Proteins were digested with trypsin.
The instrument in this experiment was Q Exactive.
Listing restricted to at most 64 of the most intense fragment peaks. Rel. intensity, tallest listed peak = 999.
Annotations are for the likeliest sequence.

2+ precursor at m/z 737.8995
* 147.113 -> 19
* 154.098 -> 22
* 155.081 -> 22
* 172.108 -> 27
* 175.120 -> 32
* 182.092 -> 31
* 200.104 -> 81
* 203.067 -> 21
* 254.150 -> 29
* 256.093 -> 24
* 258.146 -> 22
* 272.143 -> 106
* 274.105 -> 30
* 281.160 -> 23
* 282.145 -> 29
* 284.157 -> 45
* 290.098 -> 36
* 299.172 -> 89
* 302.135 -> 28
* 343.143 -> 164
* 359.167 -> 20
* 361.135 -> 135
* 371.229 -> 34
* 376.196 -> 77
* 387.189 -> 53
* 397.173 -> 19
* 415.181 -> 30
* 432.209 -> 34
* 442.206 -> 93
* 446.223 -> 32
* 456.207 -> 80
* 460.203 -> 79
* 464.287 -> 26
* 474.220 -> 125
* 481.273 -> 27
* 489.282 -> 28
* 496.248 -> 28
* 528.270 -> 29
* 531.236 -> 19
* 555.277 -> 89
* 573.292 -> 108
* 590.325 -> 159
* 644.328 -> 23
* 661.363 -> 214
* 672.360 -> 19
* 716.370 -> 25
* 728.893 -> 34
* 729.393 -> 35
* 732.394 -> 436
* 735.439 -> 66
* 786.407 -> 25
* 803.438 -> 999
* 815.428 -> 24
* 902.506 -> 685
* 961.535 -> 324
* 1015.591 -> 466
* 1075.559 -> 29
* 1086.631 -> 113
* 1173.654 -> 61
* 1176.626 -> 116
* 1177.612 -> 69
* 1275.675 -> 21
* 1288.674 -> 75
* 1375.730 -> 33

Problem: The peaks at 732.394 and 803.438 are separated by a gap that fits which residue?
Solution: They sit 71.044 apart, and that matches alanine (A) (residue mass 71.037).

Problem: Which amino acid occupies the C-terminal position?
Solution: R = arginine.

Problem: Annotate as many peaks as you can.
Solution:
m/z 175.12: y_1
m/z 376.20: y_3
m/z 489.28: y_4
m/z 590.33: y_5
m/z 661.36: y_6
m/z 732.39: y_7
m/z 803.44: y_8
m/z 902.51: y_9
m/z 1015.59: y_10
m/z 1086.63: y_11
m/z 1173.65: y_12
m/z 1288.67: y_13
m/z 1375.73: y_14
m/z 302.14: b_3
m/z 460.20: b_5
m/z 573.29: b_6
m/z 672.36: b_7
m/z 359.17: y_3-NH3
m/z 644.33: y_6-NH3
m/z 786.41: y_8-NH3
m/z 555.28: b_6-H2O
m/z 432.21: a_5
m/z 728.89: parent-H2O^2+
m/z 729.39: parent-NH3^2+
m/z 203.07: internal SD
m/z 256.09: internal DSA-H2O
m/z 274.11: internal DSA
m/z 290.10: internal SDS
m/z 361.14: internal SDSA
m/z 371.23: internal SALV
m/z 387.19: internal DSAL

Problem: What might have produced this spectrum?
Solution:
- VSDSALVAAATLSNR | 0.99
Another precursor seems to contribute: QAVTNPEGTLFAVK, 2+, precursor 737.90. Ions: y_1 147.11, b_2 200.10, b_3 299.17, y_4 464.29, y_7 735.44, y_9 961.54, y_11 1176.63